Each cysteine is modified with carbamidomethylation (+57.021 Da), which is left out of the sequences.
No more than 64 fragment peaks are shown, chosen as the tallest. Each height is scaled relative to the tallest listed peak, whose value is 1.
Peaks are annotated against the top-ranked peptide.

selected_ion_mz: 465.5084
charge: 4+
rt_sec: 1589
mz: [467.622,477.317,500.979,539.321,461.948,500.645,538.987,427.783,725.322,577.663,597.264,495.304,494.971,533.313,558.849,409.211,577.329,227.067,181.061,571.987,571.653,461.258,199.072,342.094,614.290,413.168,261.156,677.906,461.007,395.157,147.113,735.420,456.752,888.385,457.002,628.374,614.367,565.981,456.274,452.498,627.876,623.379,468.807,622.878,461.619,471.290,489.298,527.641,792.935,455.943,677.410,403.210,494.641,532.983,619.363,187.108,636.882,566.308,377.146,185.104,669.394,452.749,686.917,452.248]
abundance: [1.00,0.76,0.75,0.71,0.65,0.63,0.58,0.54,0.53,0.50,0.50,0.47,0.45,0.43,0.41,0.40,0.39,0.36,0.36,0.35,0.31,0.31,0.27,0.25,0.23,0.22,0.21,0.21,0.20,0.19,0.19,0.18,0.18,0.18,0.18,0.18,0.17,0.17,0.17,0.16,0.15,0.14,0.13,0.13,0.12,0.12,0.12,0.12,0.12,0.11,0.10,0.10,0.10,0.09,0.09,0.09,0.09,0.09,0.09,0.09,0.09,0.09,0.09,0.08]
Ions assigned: 147.113: y1, 227.067: b2-H2O, 261.156: y2, 342.094: b3-H2O, 427.783: y7²⁺, 461.007: precursor-H2O⁴⁺, 461.258: precursor-NH3⁴⁺, 467.622: y11³⁺, 468.807: y8-NH3²⁺, 471.290: y4, 477.317: y8²⁺, 500.645: y12³⁺, 500.979: y12³⁺ 13C, 538.987: y13³⁺, 539.321: y13³⁺ 13C, 558.849: y9²⁺, 577.329: y14³⁺, 577.663: y14³⁺ 13C, 597.264: b5-H2O, 614.367: y10-NH3²⁺, 622.878: y10²⁺, 623.379: y10²⁺ 13C, 725.322: b6-H2O, 888.385: b7-H2O
Rank 1: EDDVRQYVVRKPLNK (0.99)
Molecular formula: C81H135N25O25
Calculated mass: 1858.0061 Da
Error: -0.9 ppm
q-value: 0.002
Neutral mass: 1858.004 Da

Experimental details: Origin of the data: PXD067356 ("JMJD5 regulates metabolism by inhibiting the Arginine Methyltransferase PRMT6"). Species in the dataset: Homo sapiens and Mus musculus. Digestion protease: trypsin. Instrument: Orbitrap Fusion Lumos (fragmentation by HCD).